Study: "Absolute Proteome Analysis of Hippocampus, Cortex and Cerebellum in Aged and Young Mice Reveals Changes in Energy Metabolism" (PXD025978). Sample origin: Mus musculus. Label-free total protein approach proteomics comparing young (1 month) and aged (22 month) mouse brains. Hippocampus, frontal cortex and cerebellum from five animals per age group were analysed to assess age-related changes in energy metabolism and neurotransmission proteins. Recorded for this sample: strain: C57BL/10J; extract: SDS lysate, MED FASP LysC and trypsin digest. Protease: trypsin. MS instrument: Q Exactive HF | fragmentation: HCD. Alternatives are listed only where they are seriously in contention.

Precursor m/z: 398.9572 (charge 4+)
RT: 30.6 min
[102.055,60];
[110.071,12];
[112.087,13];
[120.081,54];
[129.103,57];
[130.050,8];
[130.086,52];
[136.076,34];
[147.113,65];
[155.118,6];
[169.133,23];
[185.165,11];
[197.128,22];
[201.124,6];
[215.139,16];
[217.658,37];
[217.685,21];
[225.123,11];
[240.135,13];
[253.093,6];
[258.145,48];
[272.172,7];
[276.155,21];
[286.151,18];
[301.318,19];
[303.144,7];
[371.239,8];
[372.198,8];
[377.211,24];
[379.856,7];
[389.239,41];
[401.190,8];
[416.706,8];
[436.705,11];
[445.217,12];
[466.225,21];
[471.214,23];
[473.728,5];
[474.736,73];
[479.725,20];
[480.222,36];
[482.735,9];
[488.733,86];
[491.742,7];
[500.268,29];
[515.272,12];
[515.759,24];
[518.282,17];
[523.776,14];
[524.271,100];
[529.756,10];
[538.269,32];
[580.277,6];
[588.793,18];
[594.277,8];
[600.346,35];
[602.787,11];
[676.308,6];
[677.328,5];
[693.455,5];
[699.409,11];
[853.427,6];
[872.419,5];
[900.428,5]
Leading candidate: RENFERGSVELEK (prob. 0.99)
Elemental formula: C67H109N21O24
Precursor mass error: +2.7 ppm
Intensity explained: 53%
Source protein: Intersectin-1 (Itsn1, Q9Z0R4)
Residues: 354-366
Protein's organism: Mus musculus
Measured neutral mass: 1591.800 Da
Order taken from the database: R1-E2, N3-F4
Fragment ions: 147.113 = y1 +K, 276.155 = y2 +E, 389.239 = y3 +L, 518.282 = y4 +E, 523.776 = y9++, 286.151 = b2 +RE, 676.308 = b5 +NFE, 416.706 = b6++ +R, 445.217 = b7++ +G, 488.733 = b8++ +S, 538.269 = b9++ +V, 602.787 = b10++ +E, 129.103 = y1-H2O, 130.086 = y1-NH3, 258.145 = y2-H2O, 500.268 = y4-H2O, 588.793 = y10-NH3++, 436.705 = b7-NH3++, 479.725 = b8-H2O++, 480.222 = b8-NH3++, 529.756 = b9-NH3++, 594.277 = b10-NH3++, 372.198 = a3, 102.055 = E immonium, 112.087 = R-NH3 immonium, 120.081 = F immonium